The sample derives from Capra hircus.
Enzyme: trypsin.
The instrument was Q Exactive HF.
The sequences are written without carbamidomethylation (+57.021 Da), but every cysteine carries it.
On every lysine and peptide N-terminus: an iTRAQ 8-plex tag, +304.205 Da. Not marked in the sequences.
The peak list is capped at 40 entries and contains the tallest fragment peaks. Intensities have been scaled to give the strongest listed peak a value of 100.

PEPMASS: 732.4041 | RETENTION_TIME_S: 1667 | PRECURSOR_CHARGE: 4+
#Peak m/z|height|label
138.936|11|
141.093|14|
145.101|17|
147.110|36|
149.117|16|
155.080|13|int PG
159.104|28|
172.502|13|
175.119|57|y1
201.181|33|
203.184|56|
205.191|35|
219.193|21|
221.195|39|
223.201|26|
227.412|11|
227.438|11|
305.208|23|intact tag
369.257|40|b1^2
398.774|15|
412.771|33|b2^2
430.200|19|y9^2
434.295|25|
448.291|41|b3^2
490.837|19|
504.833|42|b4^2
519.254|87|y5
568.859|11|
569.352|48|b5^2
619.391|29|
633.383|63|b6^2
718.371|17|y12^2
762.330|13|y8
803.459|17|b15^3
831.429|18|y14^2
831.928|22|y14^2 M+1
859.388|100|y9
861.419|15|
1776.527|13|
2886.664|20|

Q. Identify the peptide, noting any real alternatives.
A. KSALEQPESGKPGADGATDR - confident, 99%

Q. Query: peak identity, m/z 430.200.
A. The peak at m/z 430.200 belongs to y9^2, i.e. the last 9 residues (PGADGATDR), charge 2+.

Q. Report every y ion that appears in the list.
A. y1, y5, y8, y9, y12 and y14.